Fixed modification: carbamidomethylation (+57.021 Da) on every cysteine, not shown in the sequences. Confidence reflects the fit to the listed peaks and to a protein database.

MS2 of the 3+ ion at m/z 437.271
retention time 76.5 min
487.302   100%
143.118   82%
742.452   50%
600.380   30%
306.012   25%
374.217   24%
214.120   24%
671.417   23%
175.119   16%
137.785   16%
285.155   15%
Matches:
* GIAAAALAALLQAR: 90%
Mods: none; Chemical formula: C58H104N18O16; Theoretical neutral mass: 1308.7878 Da; Cleavages seen: 6 of 13; Source protein: CTP synthase (pyrG, Q57D05); Organism: Brucella abortus
Annotated peaks:
m/z 143.118: a2
m/z 175.119: y1
m/z 214.120: int(AAA)
m/z 285.155: int(AAAA)
m/z 374.217: y3
m/z 487.302: y4
m/z 600.380: y5
m/z 671.417: y6
m/z 742.452: y7

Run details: The sample was taken from Brucella abortus. The sample: strain: 104-M; material: cells. Protease for the digest: trypsin. Acquired on Q Exactive.